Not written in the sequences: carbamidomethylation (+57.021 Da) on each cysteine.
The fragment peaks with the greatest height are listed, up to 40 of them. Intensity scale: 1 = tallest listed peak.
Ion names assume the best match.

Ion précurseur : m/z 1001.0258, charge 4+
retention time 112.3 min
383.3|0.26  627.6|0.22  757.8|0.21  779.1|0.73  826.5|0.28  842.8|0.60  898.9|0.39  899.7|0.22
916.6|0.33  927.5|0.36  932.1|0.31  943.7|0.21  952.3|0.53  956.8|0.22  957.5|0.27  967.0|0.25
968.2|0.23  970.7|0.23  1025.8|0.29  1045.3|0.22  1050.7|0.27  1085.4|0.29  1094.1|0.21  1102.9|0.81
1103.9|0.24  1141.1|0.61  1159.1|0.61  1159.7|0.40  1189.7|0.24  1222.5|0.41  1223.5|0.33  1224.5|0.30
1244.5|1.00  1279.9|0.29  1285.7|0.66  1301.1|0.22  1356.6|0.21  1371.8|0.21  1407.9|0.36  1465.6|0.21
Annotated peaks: y23²⁺ (1244.5), y20²⁺ (1102.9), b22²⁺ (1159.1), b16²⁺ (842.8), b23²⁺ (1222.5), y21²⁺ (1159.7), b17²⁺ (898.9), y8 (927.5), b8 (916.6), b21²⁺ (1085.4), b29³⁺ (1025.8), y7 (826.5), y10 (1189.7), b18²⁺ (956.8), y24²⁺ (1301.1), y27²⁺ (1465.6), y20-H2O²⁺ (1094.1), b14²⁺ (757.8), y12-NH3 or y25-H2O²⁺ (1356.6)
Matches:
1. YRGVNPTQGVISQLGLIDSVAFKPSIAN[+0.9840]FTSDYQSVK	0.30
2. YRGVN[+0.9840]PTQGVISQLGLIDSVAFKPSIANFTSDYQSVK	0.20
3. YRGVNPTQGVISQLGLIDSVAFKPSIANFTSDYQSVK selected as M+1	0.20
4. YRGVNPTQ[+0.9840]GVISQLGLIDSVAFKPSIANFTSDYQSVK	0.05
Observed mass: 4000.074 Da

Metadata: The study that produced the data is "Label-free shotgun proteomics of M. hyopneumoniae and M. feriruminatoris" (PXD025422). The study covers Mesomycoplasma hyopneumoniae 232 and Mycoplasma feriruminatoris. The enzyme used for digestion was trypsin. The mass spectrometer used was LTQ Orbitrap Velos, with CID as the fragmentation method. Fragments were measured at unit resolution, so match them within 0.5 m/z.